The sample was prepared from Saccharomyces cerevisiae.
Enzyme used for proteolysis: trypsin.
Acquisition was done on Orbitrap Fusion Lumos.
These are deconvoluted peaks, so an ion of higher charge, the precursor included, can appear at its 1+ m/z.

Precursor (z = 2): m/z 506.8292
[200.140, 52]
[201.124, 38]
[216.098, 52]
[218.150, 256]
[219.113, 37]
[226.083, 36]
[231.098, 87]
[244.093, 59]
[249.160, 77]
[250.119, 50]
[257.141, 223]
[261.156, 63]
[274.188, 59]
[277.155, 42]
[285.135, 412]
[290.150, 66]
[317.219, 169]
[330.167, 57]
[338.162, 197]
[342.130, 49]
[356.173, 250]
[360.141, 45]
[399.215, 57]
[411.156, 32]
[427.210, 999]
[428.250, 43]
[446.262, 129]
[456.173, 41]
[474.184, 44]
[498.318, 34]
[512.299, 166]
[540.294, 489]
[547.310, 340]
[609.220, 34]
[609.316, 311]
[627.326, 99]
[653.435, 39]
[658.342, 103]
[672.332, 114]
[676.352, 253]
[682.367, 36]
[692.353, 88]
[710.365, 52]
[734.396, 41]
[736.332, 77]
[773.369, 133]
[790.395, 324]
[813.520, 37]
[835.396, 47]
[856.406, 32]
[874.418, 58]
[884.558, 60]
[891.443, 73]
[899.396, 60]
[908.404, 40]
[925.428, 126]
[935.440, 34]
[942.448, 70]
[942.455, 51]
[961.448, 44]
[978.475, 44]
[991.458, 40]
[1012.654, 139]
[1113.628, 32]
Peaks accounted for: 261.156 -> y2 | 813.520 -> y7 | 884.558 -> y8 | 200.140 -> b2 | 653.435 -> b6 | 498.318 -> precursor-NH3^2 | 1012.654 -> precursor
Putative peptide: KANLLLVNK [high, 90%]
PTMs: none; Chemical formula: C46H85N13O12; Precursor mass error: -0.2 ppm; Share of listed intensity explained: 6%; Protein: Large subunit GTPase 1 (LSG1, P53145); Taxon: Saccharomyces cerevisiae; Neutral mass: 1011.644 Da